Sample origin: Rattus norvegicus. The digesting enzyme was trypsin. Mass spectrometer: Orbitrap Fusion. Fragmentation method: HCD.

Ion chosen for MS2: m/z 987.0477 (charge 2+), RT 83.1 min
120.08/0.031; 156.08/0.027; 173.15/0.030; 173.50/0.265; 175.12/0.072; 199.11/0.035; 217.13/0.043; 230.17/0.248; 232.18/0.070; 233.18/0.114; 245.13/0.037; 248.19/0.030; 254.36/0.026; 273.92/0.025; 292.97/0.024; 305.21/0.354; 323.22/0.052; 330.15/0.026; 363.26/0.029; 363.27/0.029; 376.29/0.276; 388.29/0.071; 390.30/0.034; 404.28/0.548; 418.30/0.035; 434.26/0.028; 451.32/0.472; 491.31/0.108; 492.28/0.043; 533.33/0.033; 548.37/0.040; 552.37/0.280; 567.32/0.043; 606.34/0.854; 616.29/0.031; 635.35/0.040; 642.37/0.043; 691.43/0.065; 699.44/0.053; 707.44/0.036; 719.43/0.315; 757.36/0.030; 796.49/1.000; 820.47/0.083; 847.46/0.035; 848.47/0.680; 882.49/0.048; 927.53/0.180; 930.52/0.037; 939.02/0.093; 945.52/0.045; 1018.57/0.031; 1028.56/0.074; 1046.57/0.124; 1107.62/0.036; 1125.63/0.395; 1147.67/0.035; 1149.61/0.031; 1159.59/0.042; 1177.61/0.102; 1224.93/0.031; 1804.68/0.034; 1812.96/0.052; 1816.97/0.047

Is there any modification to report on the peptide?
Yes; a TMTpro tag on the N-terminus and a TMTpro tag on K12.

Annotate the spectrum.
mz,ion
120.08,immonium F
199.11,internal-PT
217.13,internal-PF-CO
245.13,internal-PF
305.21,tag ion
330.15,internal-PTM
376.29,a1
404.28,b1
451.32,y1
491.31,b2
552.37,y2
606.34,b3
691.43,a4
699.44,y3
719.43,b4
796.49,y4
820.47,a5
848.47,b5
927.53,y5
945.52,b6
1018.57,a7
1046.57,b7
1107.62,y7-H2O
1125.63,y7
1149.61,a8
1159.59,b8-H2O
1177.61,b8

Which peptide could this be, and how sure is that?
[+304.2071]-VSDIEPTMPFTK[+304.2071] (confidence 0.99)